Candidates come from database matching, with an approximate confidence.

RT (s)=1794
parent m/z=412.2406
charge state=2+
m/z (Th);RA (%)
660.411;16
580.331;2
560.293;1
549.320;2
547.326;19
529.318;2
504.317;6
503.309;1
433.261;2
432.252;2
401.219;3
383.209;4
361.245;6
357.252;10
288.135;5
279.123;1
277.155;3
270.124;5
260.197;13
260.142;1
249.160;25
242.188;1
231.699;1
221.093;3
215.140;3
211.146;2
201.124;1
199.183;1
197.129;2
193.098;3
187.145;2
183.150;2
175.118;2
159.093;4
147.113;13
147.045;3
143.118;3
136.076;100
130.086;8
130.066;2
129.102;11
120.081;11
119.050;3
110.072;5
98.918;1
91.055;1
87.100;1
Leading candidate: YGVFPLK (confidence 99%)
Chemical formula: C42H62N8O9
Monoisotopic mass: 822.4640 Da
Mass error: +3.2 ppm
Explained intensity: 63%
Neutral mass: 822.467 Da
Peak labels: 147.113: y1 | 260.197: y2 | 357.252: y3 | 504.317: y4 | 660.411: y6 | 221.093: b2 | 129.102: y1-H2O | 130.086: y1-NH3 | 242.188: y2-H2O | 193.098: a2 | 183.150: int PL-CO | 211.146: int PL | 401.219: int GVFP | 120.081: immonium F | 136.076: immonium Y

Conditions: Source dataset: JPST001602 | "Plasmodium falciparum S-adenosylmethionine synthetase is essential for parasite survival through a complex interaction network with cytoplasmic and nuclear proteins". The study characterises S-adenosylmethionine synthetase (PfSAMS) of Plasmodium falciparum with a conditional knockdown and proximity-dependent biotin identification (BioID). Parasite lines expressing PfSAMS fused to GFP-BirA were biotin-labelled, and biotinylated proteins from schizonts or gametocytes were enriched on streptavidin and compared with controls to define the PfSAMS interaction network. Conditions of this sample: organism: Plasmodium falciparum; strain: NF54; extract: streptavidin pull-down of biotinylated proteins; method: nanoLC-MS/MS Orbitrap Exploris 480 DDA positive mode. Digestion was done with trypsin. Ions fragmented via HCD.